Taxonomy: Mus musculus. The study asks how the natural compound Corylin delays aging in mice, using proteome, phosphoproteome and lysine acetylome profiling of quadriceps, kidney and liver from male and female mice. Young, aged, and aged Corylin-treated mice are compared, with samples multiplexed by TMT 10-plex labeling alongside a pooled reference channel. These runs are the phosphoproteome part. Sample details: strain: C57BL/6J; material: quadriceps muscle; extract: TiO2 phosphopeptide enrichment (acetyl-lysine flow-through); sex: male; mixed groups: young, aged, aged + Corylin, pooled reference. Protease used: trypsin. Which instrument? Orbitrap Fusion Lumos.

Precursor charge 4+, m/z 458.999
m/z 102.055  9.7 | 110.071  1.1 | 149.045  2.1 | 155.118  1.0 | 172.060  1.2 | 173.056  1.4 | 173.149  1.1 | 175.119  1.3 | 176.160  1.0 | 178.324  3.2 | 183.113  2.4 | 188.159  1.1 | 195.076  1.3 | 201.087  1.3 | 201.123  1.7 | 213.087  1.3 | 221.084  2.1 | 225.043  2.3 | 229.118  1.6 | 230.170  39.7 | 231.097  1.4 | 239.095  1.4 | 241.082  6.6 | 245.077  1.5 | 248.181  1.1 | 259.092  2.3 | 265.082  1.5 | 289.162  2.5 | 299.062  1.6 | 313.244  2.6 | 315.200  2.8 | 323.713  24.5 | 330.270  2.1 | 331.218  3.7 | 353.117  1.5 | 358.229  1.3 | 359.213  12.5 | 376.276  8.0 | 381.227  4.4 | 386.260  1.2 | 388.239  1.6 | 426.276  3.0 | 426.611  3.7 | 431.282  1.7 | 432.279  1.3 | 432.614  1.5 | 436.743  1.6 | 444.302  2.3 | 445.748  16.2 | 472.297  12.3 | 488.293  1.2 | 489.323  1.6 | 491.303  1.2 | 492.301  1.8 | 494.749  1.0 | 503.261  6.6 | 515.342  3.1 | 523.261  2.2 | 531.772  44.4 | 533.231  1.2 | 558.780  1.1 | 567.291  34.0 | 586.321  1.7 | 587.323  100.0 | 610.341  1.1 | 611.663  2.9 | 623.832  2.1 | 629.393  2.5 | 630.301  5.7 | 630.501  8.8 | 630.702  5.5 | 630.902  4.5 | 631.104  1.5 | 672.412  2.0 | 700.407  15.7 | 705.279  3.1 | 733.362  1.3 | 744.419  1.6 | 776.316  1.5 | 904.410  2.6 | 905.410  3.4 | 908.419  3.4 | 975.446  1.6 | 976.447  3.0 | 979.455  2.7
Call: (+229.16)-ELDIAGDEDNRK(+229.16)
Conf.: confident, 99%
Modifications: a TMT 6/10/11-plex tag on the N-terminus and a TMT 6/10/11-plex tag on K12
Elemental formula: C71[13C]8H131N19[15N]2O28
Share of listed intensity explained: 74%
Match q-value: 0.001
Precursor neutral mass: 1831.967 Da
Stretches of unproven order: N10-R11
Ion assignments:
* 102.06 = imm(E)
* 173.06 = internal GD
* 201.12 = internal LD-CO
* 229.12 = internal LD
* 230.17 = intact tag
* 245.08 = internal DE
* 315.20 = y3-NH3 2+
* 323.71 = y3 2+
* 331.22 = a1
* 359.21 = b1
* 376.28 = y1
* 381.23 = y4 2+
* 436.74 = y5-H2O 2+
* 444.30 = a2
* 445.75 = y5 2+
* 472.30 = b2
* 494.75 = y6-NH3 2+
* 503.26 = y6 2+
* 523.26 = y7-NH3 2+
* 531.77 = y7 2+
* 558.78 = y8-NH3 2+
* 567.29 = y8 2+
* 587.32 = b3
* 611.66 = parent 3+
* 623.83 = y9 2+
* 629.39 = y3-NH3
* 672.41 = a4
* 700.41 = b4
* 744.42 = y4-NH3